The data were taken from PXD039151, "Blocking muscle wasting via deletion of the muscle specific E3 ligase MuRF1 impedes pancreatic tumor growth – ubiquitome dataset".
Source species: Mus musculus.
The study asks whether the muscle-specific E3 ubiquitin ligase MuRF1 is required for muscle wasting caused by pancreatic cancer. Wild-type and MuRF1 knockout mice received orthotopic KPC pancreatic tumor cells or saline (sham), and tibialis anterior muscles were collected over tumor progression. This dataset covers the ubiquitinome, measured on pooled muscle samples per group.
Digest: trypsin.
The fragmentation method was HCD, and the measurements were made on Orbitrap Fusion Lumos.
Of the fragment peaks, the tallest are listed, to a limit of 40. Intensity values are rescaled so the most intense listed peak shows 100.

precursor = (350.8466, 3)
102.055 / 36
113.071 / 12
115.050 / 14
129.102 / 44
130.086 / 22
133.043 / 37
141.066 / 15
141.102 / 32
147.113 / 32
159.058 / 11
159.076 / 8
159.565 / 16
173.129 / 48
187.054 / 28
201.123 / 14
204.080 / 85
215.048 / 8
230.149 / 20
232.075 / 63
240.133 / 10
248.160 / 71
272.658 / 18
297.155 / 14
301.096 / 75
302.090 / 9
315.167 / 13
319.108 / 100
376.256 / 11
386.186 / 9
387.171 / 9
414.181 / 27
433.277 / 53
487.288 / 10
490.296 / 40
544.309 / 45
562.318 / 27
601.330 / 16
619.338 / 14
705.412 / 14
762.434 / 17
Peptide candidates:
#1 C[+57.0215]ASLEK[+114.0429]TK, firm
Modified residues: carbamidomethylation on C1 and a diglycine remnant of ubiquitin on K6
Theoretical neutral mass: 1049.5175 Da
Mass error: +0.4 ppm
Share of listed intensity explained: 67%
Order not shown by the fragments: C1-A2
Labelled peaks:
102.055 / 36 = imm E
113.071 / 12 = none
115.050 / 14 = none
129.102 / 44 = y1-H2O
130.086 / 22 = y1-NH3
133.043 / 37 = a1
141.066 / 15 = AS-H2O internal
141.102 / 32 = none
147.113 / 32 = y1
159.058 / 11 = none
159.076 / 8 = AS internal
159.565 / 16 = none
173.129 / 48 = SL-CO internal
187.054 / 28 = none
201.123 / 14 = SL internal
204.080 / 85 = a2
215.048 / 8 = none
230.149 / 20 = y2-H2O
232.075 / 63 = b2
240.133 / 10 = none
248.160 / 71 = y2
272.658 / 18 = none
297.155 / 14 = none
301.096 / 75 = b3-H2O
302.090 / 9 = none
315.167 / 13 = none
319.108 / 100 = b3
376.256 / 11 = none
386.186 / 9 = none
387.171 / 9 = none
414.181 / 27 = b4-H2O
433.277 / 53 = none
487.288 / 10 = none
490.296 / 40 = y3
544.309 / 45 = none
562.318 / 27 = none
601.330 / 16 = y4-H2O
619.338 / 14 = y4
705.412 / 14 = none
762.434 / 17 = none